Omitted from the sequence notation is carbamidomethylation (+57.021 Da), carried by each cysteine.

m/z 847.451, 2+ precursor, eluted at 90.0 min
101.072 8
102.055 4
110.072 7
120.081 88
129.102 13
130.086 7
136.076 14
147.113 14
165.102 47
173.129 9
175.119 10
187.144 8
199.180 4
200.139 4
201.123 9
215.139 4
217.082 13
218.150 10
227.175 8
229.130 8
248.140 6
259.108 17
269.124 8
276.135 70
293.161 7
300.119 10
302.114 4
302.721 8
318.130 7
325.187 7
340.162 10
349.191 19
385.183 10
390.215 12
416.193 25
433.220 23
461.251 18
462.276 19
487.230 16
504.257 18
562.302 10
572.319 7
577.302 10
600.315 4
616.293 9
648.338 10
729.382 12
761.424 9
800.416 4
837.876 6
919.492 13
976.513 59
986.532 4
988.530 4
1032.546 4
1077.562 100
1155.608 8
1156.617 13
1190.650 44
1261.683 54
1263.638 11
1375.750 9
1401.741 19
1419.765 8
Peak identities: 1077.562 (y11); 120.081 (F immonium); 276.135 (b2); 976.513 (y10); 1261.683 (y13); 1190.650 (y12); 416.193 (b3-NH3); 433.220 (b3); 349.191 (y3); 462.276 (y4); 1401.741 (y14-NH3); 504.257 (b4); 259.108 (b2-NH3); 487.230 (b4-NH3); 147.113 (y1); 919.492 (y9); 129.102 (y1-H2O); 218.150 (y2); 648.338 (y6); 577.302 (y5); 761.424 (y7); 201.123 (y2-NH3); 229.130 (internal R[+0.9840]A); 187.144 (internal IT-CO); 101.072 (Q immonium); 130.086 (y1-NH3); 248.140 (a2); 600.315 (b5-NH3); 200.139 (y2-H2O); 215.139 (internal IT)
ID: FQR[+0.9840]AITGASLADIMAK
Certainty: very strong, 99%
Matched intensity: 69%; Protein match: Large ribosomal subunit protein eL24 (RPL24, P83731); Residues: 78-93; Species: Homo sapiens; Measured neutral mass: 1692.887 Da; Stretches of unproven order: F1-Q2, A8-S9

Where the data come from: Species sampled: Homo sapiens. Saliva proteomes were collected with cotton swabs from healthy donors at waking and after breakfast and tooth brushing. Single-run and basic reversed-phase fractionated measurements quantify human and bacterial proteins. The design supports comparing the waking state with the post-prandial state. The sample: material: saliva; clinical group: healthy; fraction: 1. Digest: trypsin. Fragmentation method: HCD.